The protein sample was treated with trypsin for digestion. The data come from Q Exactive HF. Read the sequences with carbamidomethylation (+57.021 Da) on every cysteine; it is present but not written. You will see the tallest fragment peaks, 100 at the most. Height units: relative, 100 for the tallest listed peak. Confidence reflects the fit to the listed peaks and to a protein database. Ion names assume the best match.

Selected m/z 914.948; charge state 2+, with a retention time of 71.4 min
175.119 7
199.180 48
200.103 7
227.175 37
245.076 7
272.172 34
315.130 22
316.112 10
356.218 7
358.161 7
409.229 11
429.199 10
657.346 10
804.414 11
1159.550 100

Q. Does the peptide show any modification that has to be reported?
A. No.

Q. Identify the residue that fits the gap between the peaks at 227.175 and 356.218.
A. The spacing comes out at 129.043. That corresponds to glutamate (E), residue mass 129.043.

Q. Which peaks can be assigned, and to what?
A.
- 175.119: y1
- 199.180: a2
- 200.103: internal-AQ
- 227.175: b2
- 245.076: internal-ED
- 272.172: y2
- 315.130: internal-DAQ
- 316.112: internal-EDA
- 356.218: b3
- 358.161: internal-LED
- 409.229: y3
- 429.199: internal-LEDA
- 657.346: y5
- 804.414: y6
- 1159.550: y9

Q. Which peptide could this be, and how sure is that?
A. ILEDAQPEEFFTHPR
ID confidence: 99%